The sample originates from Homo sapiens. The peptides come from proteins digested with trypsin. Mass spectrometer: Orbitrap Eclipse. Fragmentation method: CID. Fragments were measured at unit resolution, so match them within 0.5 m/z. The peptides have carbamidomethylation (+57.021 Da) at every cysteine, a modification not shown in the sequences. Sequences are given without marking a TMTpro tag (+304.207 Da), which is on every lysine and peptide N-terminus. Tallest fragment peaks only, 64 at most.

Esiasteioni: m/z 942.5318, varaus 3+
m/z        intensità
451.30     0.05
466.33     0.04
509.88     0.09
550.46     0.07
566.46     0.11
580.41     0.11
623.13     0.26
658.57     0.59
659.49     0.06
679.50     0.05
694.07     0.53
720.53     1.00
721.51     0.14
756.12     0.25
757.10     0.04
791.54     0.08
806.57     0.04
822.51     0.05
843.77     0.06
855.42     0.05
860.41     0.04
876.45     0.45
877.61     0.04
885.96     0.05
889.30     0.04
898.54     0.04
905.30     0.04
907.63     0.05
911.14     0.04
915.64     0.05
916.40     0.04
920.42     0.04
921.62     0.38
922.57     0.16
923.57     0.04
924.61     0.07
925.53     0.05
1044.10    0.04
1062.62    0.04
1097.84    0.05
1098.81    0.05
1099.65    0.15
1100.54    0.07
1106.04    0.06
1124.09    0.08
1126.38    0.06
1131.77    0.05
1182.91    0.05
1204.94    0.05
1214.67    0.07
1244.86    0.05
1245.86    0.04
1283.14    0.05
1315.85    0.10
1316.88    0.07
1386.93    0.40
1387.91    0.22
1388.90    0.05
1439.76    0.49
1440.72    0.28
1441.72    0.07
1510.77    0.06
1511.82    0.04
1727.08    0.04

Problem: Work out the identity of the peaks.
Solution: {"y1": 451.30, "b7²⁺": 509.88, "y6²⁺": 550.46, "b8²⁺": 566.46, "y2": 580.41, "b9²⁺": 623.13, "b10²⁺": 658.57, "y3": 679.50, "b11²⁺": 694.07, "y9²⁺": 720.53, "y10²⁺": 756.12, "y11²⁺": 791.54, "b13²⁺": 806.57, "b5": 822.51, "b6": 921.62, "b6 isotope": 922.57, "y6": 1099.65, "y6 isotope": 1100.54, "b18²⁺": 1124.09, "b8": 1131.77, "y7": 1214.67, "b9": 1244.86, "b9 isotope": 1245.86, "b10": 1315.85, "b10 isotope": 1316.88, "b11": 1386.93, "b11 isotope": 1387.91, "y9": 1439.76, "y9 isotope": 1440.72, "y10": 1510.77, "y10 isotope": 1511.82, "b14": 1727.08}

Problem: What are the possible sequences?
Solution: LLSGFVPLLAAPQDPCYVEK - 0.99

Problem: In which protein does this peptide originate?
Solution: Telomerase-binding protein EST1A (SMG6, Q86US8), residues 1096 to 1115.

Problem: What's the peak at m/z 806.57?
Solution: Identity of m/z 806.57: b13²⁺ - the first 13 residues (LLSGFVPLLAAPQ), charge 2+.